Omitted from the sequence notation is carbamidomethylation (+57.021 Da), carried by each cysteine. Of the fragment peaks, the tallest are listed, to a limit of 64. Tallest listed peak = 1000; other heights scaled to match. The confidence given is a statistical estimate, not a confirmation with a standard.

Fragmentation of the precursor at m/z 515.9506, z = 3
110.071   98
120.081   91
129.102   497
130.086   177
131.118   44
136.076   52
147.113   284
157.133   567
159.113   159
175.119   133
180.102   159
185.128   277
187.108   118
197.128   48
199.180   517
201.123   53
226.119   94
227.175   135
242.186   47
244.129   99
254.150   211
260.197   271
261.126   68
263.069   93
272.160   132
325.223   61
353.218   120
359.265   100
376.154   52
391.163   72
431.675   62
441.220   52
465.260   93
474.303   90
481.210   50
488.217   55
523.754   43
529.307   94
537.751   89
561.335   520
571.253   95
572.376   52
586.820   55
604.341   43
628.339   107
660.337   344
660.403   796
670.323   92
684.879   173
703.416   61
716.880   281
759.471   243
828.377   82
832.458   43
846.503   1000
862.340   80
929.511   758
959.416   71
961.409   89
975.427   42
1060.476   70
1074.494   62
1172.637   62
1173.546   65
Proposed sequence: ILM[Oxidation]DKPEMNVVLK
Confidence: 99%
Could also be: none found
Calculated mass: 1544.8306 Da; Mass error: -0.4 ppm; Share of listed intensity explained: 42%; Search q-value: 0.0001; Observed mass: 1544.830 Da; Order not fixed by the main ion series: N9-V10
What each peak is: 129.102 (y(1)-H2O), 130.086 (y(1)-NH3), 147.113 (y(1)), 199.180 (a(2)), 227.175 (b(2)), 242.186 (y(2)-H2O), 260.197 (y(2)), 359.265 (y(3)), 376.154 (internal-LM[Oxidation]D), 391.163 (internal-M[Oxidation]DK), 465.260 (y(8) 2+), 488.217 (internal-M[Oxidation]DKP), 529.307 (y(9) 2+), 571.253 (internal-PEMNV), 572.376 (y(5)), 586.820 (y(10) 2+), 628.339 (y(11)-CH4SO 2+), 660.337 (y(11) 2+), 670.323 (internal-PEMNVV), 684.879 (y(12)-CH4SO 2+), 703.416 (y(6)), 716.880 (y(12) 2+), 832.458 (y(7)), 929.511 (y(8)), 1172.637 (y(10))

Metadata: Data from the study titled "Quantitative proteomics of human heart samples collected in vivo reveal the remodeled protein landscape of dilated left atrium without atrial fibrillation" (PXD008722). The sample originates from Homo sapiens. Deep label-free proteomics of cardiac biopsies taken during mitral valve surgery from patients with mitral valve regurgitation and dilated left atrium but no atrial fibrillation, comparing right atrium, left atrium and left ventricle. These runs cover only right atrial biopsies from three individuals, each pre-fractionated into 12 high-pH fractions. Experimental condition: material: right atrium biopsy; clinical group: mitral valve regurgitation; fraction: 4. Peptides were produced with trypsin as the protease. Data were collected with HCD fragmentation on Q Exactive.